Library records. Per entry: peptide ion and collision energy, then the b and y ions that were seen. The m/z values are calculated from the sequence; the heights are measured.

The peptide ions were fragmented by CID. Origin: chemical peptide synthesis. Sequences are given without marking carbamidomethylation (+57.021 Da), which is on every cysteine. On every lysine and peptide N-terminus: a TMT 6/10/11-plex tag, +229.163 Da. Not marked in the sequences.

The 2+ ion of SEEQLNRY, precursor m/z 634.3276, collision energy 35
productMz:317.202, i:12, assignment:b1; productMz:338.182, i:4, assignment:y2; productMz:446.245, i:35, assignment:b2; productMz:452.225, i:15, assignment:y3; productMz:476.230, i:1, assignment:y7++
productMz:543.791, i:100, assignment:b7++; productMz:565.309, i:7, assignment:y4; productMz:575.287, i:61, assignment:b3; productMz:693.368, i:56, assignment:y5; productMz:703.346, i:58, assignment:b4
productMz:816.430, i:53, assignment:b5; productMz:822.410, i:40, assignment:y6; productMz:930.473, i:33, assignment:b6; productMz:951.453, i:18, assignment:y7; productMz:1086.574, i:2, assignment:b7

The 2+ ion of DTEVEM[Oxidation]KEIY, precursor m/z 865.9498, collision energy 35
productMz:345.197, i:12, assignment:b1; productMz:446.245, i:3, assignment:b2; productMz:575.287, i:19, assignment:b3; productMz:654.349, i:8, assignment:b7++; productMz:674.356, i:11, assignment:b4
productMz:718.871, i:64, assignment:b8++; productMz:775.413, i:100, assignment:b9++; productMz:781.466, i:8, assignment:y4; productMz:803.398, i:21, assignment:b5; productMz:928.501, i:8, assignment:y5
productMz:950.434, i:3, assignment:b6; productMz:1057.544, i:7, assignment:y6; productMz:1156.612, i:9, assignment:y7; productMz:1285.655, i:3, assignment:y8; productMz:1386.702, i:8, assignment:y9

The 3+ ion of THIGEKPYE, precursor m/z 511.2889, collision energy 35
productMz:234.642, i:2, assignment:b2++; productMz:291.184, i:2, assignment:b3++; productMz:311.124, i:5, assignment:y2; productMz:319.695, i:4, assignment:b4++; productMz:331.218, i:1, assignment:b1
productMz:384.216, i:7, assignment:b5++; productMz:408.177, i:47, assignment:y3; productMz:468.277, i:23, assignment:b2; productMz:532.795, i:10, assignment:y7++; productMz:562.845, i:100, assignment:b6++
productMz:581.361, i:4, assignment:b3; productMz:692.903, i:1, assignment:b8++; productMz:765.434, i:4, assignment:y4; productMz:767.425, i:2, assignment:b5; productMz:894.477, i:2, assignment:y5
productMz:951.498, i:5, assignment:y6

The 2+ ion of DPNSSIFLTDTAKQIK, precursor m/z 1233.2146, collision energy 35
productMz:376.276, i:5, assignment:y1; productMz:489.360, i:2, assignment:y2; productMz:556.293, i:1, assignment:b3; productMz:617.418, i:3, assignment:y3; productMz:643.325, i:1, assignment:b4
productMz:730.357, i:4, assignment:b5; productMz:738.464, i:1, assignment:y9++; productMz:811.998, i:3, assignment:y10++; productMz:843.441, i:7, assignment:b6; productMz:868.540, i:1, assignment:y11++
productMz:912.056, i:2, assignment:y12++; productMz:925.009, i:3, assignment:b13++; productMz:955.572, i:3, assignment:y13++; productMz:974.676, i:9, assignment:y4; productMz:989.038, i:9, assignment:b14++
productMz:990.509, i:14, assignment:b7; productMz:1045.713, i:11, assignment:y5; productMz:1061.120, i:100, assignment:y15++; productMz:1103.593, i:10, assignment:b8; productMz:1146.761, i:37, assignment:y6
productMz:1204.641, i:7, assignment:b9; productMz:1261.788, i:8, assignment:y7; productMz:1319.668, i:25, assignment:b10; productMz:1362.836, i:13, assignment:y8; productMz:1420.716, i:2, assignment:b11
productMz:1475.920, i:12, assignment:y9; productMz:1491.753, i:2, assignment:b12; productMz:1622.988, i:12, assignment:y10; productMz:1736.072, i:2, assignment:y11; productMz:1823.104, i:2, assignment:y12
productMz:1849.011, i:2, assignment:b13; productMz:1910.136, i:1, assignment:y13; productMz:1977.069, i:2, assignment:b14

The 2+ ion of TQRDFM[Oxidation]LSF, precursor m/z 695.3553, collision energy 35
productMz:253.118, i:10, assignment:y2; productMz:331.218, i:40, assignment:b1; productMz:366.202, i:52, assignment:y3; productMz:439.240, i:8, assignment:b5++; productMz:459.276, i:33, assignment:b2
productMz:512.758, i:28, assignment:b6++; productMz:513.238, i:16, assignment:y4; productMz:530.250, i:100, assignment:y8++; productMz:569.300, i:38, assignment:b7++; productMz:612.816, i:89, assignment:b8++
productMz:615.378, i:9, assignment:b3; productMz:660.306, i:15, assignment:y5; productMz:730.405, i:73, assignment:b4; productMz:877.473, i:6, assignment:b5; productMz:931.434, i:4, assignment:y7
productMz:1024.508, i:8, assignment:b6; productMz:1059.493, i:7, assignment:y8; productMz:1137.592, i:7, assignment:b7

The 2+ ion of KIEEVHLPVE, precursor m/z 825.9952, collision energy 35
productMz:344.182, i:6, assignment:y3; productMz:457.266, i:4, assignment:y4; productMz:529.337, i:9, assignment:b5++; productMz:587.428, i:2, assignment:b1; productMz:594.325, i:3, assignment:y5
productMz:597.866, i:59, assignment:b6++; productMz:654.408, i:100, assignment:b7++; productMz:693.393, i:2, assignment:y6; productMz:702.934, i:7, assignment:b8++; productMz:752.469, i:27, assignment:b9++
productMz:958.597, i:7, assignment:b4; productMz:1057.666, i:9, assignment:b5; productMz:1194.725, i:8, assignment:b6; productMz:1307.809, i:17, assignment:b7

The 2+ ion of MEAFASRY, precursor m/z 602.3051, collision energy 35
productMz:182.081, i:2, assignment:y1; productMz:322.164, i:3, assignment:y5++; productMz:338.182, i:2, assignment:y2; productMz:361.211, i:13, assignment:b1; productMz:422.203, i:2, assignment:y7++
productMz:425.214, i:4, assignment:y3; productMz:490.253, i:49, assignment:b2; productMz:496.251, i:10, assignment:y4; productMz:511.768, i:100, assignment:b7++; productMz:561.290, i:22, assignment:b3
productMz:643.320, i:10, assignment:y5; productMz:708.359, i:38, assignment:b4; productMz:714.357, i:41, assignment:y6; productMz:779.396, i:42, assignment:b5; productMz:843.400, i:24, assignment:y7
productMz:866.428, i:20, assignment:b6

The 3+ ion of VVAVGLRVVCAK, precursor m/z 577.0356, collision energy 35
productMz:188.642, i:2, assignment:y1++; productMz:304.175, i:2, assignment:y3++; productMz:329.239, i:19, assignment:b1; productMz:376.276, i:16, assignment:y1; productMz:428.307, i:11, assignment:b2
productMz:447.313, i:17, assignment:y2; productMz:462.813, i:21, assignment:b7++; productMz:481.294, i:3, assignment:y6++; productMz:499.344, i:17, assignment:b3; productMz:512.347, i:3, assignment:b8++
productMz:537.836, i:2, assignment:y7++; productMz:561.882, i:4, assignment:b9++; productMz:566.347, i:10, assignment:y8++; productMz:598.413, i:16, assignment:b4; productMz:607.344, i:34, assignment:y3
productMz:615.881, i:12, assignment:y9++; productMz:641.897, i:7, assignment:b10++; productMz:651.400, i:31, assignment:y10++; productMz:655.434, i:16, assignment:b5; productMz:677.416, i:6, assignment:b11++
productMz:700.934, i:100, assignment:y11++; productMz:706.412, i:24, assignment:y4; productMz:768.518, i:7, assignment:b6; productMz:805.480, i:19, assignment:y5; productMz:1122.756, i:1, assignment:b9

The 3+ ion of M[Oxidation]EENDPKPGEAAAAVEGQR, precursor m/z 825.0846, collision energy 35
productMz:360.199, i:2, assignment:y3; productMz:659.347, i:5, assignment:y6; productMz:801.421, i:7, assignment:y8; productMz:805.447, i:100, assignment:y14++; productMz:864.361, i:43, assignment:b5
productMz:872.458, i:3, assignment:y9; productMz:919.982, i:1, assignment:y16++; productMz:943.472, i:1, assignment:b14++; productMz:993.006, i:2, assignment:b15++; productMz:1049.024, i:1, assignment:y18++
productMz:1057.527, i:4, assignment:b16++; productMz:1150.068, i:1, assignment:b18++; productMz:1155.575, i:9, assignment:y12

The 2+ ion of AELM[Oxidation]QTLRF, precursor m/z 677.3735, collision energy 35
productMz:301.207, i:8, assignment:b1; productMz:322.187, i:5, assignment:y2; productMz:430.250, i:38, assignment:b2; productMz:435.271, i:7, assignment:y3; productMz:536.319, i:10, assignment:y4
productMz:543.334, i:23, assignment:b3; productMz:594.834, i:100, assignment:b8++; productMz:664.378, i:10, assignment:y5; productMz:690.369, i:12, assignment:b4; productMz:811.413, i:7, assignment:y6
productMz:818.428, i:8, assignment:b5; productMz:919.476, i:10, assignment:b6; productMz:924.497, i:23, assignment:y7; productMz:1032.560, i:10, assignment:b7; productMz:1053.540, i:13, assignment:y8

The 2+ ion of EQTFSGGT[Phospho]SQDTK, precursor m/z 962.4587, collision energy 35
productMz:359.213, i:18, assignment:b1; productMz:376.276, i:24, assignment:y1; productMz:477.323, i:88, assignment:y2; productMz:487.271, i:15, assignment:b2; productMz:494.731, i:2, assignment:y6++
productMz:523.242, i:5, assignment:y7++; productMz:588.319, i:19, assignment:b3; productMz:592.350, i:15, assignment:y3; productMz:668.803, i:7, assignment:y10++; productMz:719.327, i:5, assignment:y11++
productMz:720.409, i:13, assignment:y4; productMz:735.387, i:34, assignment:b4; productMz:783.356, i:7, assignment:y12++; productMz:807.441, i:100, assignment:y5; productMz:822.419, i:28, assignment:b5
productMz:879.441, i:9, assignment:b6; productMz:936.462, i:12, assignment:b7; productMz:988.455, i:2, assignment:y6; productMz:1045.476, i:2, assignment:y7; productMz:1102.498, i:9, assignment:y8
productMz:1189.530, i:11, assignment:y9; productMz:1204.508, i:1, assignment:b9; productMz:1332.567, i:6, assignment:b10; productMz:1336.598, i:7, assignment:y10; productMz:1437.646, i:5, assignment:y11
productMz:1447.594, i:33, assignment:b11; productMz:1548.642, i:5, assignment:b12

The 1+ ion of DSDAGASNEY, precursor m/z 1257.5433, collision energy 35
productMz:432.229, i:5, assignment:b2; productMz:547.256, i:75, assignment:b3; productMz:618.293, i:22, assignment:b4; productMz:675.315, i:28, assignment:b5; productMz:746.352, i:40, assignment:b6
productMz:833.384, i:24, assignment:b7; productMz:913.353, i:3, assignment:y9; productMz:947.427, i:39, assignment:b8; productMz:1076.469, i:100, assignment:b9

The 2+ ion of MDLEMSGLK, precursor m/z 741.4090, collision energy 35
productMz:361.211, i:14, assignment:b1; productMz:376.276, i:35, assignment:y1; productMz:476.238, i:100, assignment:b2; productMz:489.360, i:8, assignment:y2; productMz:546.381, i:27, assignment:y3
productMz:561.307, i:4, assignment:y8++; productMz:589.322, i:21, assignment:b3; productMz:633.413, i:38, assignment:y4; productMz:718.364, i:60, assignment:b4; productMz:764.454, i:54, assignment:y5
productMz:849.405, i:30, assignment:b5; productMz:893.496, i:30, assignment:y6; productMz:936.437, i:17, assignment:b6; productMz:993.458, i:15, assignment:b7; productMz:1006.580, i:81, assignment:y7
productMz:1106.542, i:23, assignment:b8; productMz:1121.607, i:32, assignment:y8

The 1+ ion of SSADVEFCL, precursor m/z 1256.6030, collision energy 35
productMz:404.234, i:4, assignment:b2; productMz:475.271, i:7, assignment:b3; productMz:590.298, i:100, assignment:b4; productMz:689.367, i:36, assignment:b5; productMz:818.409, i:94, assignment:b6
productMz:965.478, i:62, assignment:b7; productMz:1125.508, i:46, assignment:b8